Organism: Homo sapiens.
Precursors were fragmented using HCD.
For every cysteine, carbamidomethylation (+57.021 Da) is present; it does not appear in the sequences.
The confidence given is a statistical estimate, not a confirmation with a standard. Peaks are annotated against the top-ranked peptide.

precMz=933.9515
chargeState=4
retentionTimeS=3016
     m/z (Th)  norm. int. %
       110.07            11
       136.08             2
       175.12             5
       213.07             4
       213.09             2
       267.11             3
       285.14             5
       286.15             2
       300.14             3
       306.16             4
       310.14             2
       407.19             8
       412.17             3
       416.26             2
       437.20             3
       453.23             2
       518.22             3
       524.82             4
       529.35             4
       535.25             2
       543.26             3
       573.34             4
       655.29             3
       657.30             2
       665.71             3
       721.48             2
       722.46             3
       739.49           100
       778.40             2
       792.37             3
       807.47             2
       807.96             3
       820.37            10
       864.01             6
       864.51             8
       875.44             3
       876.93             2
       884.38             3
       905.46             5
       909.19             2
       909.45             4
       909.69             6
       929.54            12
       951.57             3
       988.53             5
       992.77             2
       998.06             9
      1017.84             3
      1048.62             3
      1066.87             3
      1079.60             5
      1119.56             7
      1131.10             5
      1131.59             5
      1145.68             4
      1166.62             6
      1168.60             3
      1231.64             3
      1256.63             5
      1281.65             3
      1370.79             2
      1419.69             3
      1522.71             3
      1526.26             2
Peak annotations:
ion	m/z
y_1 +R	175.12
y_3 +LQ	416.26
y_4 +L	529.35
y_6 +PL	739.49
y_8 +PD	951.57
y_9 +P	1048.62
y_9++	524.82
y_10 +P	1145.68
y_10++	573.34
y_12 +PQ	1370.79
y_14++ +SR	807.47
y_15++ +L	864.01
y_16++ +M	929.54
y_17++ +H	998.06
y_17+++	665.71
y_18++ +Y	1079.60
y_2-NH3	286.15
y_6-NH3	722.46
internal PD	213.09
internal HF	285.14
internal PAH	306.16
internal PPD	310.14
internal PPPD	407.19
internal PAHF	453.23
internal PAHFSD	655.29
H immonium	110.07
Y immonium	136.08
y_14++ isotope	807.96
y_15++ isotope	864.51
Matches:
* (ac)-MPAHFSDSAQTEACYHMLSRPQPPPDPLLLQR 0.90
Modified residues: acetylation on the N-terminus
Calculated monoisotopic mass: 3731.7647 Da
Explained intensity: 64%
Taxon: Homo sapiens
Stretches of unproven order: M1-C14, S19-R20, P21-Q22, P25-D26, P27-L28, L30-Q31